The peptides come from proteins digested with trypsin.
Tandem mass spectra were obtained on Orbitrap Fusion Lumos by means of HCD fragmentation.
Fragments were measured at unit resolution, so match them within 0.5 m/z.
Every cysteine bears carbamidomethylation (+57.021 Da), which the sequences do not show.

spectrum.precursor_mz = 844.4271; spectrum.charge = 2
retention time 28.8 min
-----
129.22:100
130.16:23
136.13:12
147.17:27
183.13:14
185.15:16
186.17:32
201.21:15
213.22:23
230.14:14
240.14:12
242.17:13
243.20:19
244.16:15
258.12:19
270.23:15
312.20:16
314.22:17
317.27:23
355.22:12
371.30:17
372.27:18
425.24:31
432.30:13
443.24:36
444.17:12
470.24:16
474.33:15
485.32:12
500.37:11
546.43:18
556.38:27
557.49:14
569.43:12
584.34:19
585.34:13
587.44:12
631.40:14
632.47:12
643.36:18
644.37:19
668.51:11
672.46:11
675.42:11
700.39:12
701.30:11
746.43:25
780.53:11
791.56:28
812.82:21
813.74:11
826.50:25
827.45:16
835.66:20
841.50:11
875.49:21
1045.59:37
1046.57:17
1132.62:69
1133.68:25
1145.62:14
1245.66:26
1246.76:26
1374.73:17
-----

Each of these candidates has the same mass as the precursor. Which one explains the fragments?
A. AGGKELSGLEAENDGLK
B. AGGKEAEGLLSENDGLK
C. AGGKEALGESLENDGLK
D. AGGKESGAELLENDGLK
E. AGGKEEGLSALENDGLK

Which one? A, AGGKELSGLEAENDGLK.

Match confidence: almost certain
Fragment matches:
129.22 → b2
147.17 → y1
186.17 → b3
242.17 → y2-H2O
243.20 → y2-NH3
314.22 → b4
317.27 → y3
425.24 → b5-H2O
432.30 → y4
443.24 → b5
444.17 → b5 13C
546.43 → y5
556.38 → b6
643.36 → b7
672.46 → a8
675.42 → y6
700.39 → b8
746.43 → y7
780.53 → y15++
835.66 → parent-H2O++
875.49 → y8
1045.59 → y10
1046.57 → y10 13C
1132.62 → y11
1133.68 → y11 13C
1245.66 → y12
1374.73 → y13